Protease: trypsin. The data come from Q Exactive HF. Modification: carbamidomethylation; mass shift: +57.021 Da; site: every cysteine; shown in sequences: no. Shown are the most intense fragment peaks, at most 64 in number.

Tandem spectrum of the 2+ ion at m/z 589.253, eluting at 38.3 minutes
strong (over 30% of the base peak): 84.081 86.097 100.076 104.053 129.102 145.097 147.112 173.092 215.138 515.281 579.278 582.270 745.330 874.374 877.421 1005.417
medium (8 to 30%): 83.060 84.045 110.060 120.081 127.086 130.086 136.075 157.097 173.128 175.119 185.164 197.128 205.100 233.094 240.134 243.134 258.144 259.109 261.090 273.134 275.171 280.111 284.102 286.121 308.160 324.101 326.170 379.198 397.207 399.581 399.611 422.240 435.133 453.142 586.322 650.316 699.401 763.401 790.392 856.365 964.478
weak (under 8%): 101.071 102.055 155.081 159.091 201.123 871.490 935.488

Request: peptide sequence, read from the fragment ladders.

The neutral mass of the precursor (m/z 589.253, 2+) is 1176.491 Da.

y series (read from the C-terminus; start 19.018, water plus a proton):
y1 147.112: +128.094 = K
y2 275.171: +128.059 = Q
y3 422.240: +147.069 = F
y4 582.270: +160.030 = C(+57.02)
y5 745.330: +163.060 = Y
y6 874.374: +129.044 = E
y7 1005.417: +131.043 = M
From the final y ion to the full peptide (MH+): 172.08 = a gap (could be A + T, in either order)

Together the steps give (172.08 Da)MEYCFQK, with each open stretch written as its mass.

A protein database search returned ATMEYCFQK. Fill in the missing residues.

172.08 = AT (calculated 172.085)
The whole peptide comes to 1176.494 Da, against 1176.491 measured.

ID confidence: almost certain
What each peak is:
147.112,y1 +K
275.171,y2 +Q
422.240,y3 +F
582.270,y4 +C
745.330,y5 +Y
874.374,y6 +E
1005.417,y7 +M
173.092,b2 +AT
129.102,y1-H2O
130.086,y1-NH3
258.144,y2-NH3
856.365,y6-H2O
155.081,b2-H2O
286.121,b3-H2O
145.097,a2
205.100,internal TM-CO
233.094,internal TM
261.090,internal ME
324.101,internal YC
435.133,internal EYC-H2O
453.142,internal EYC
84.045,immonium E-H2O
84.081,immonium K-NH3
101.071,immonium Q
102.055,immonium E
104.053,immonium M
120.081,immonium F
136.075,immonium Y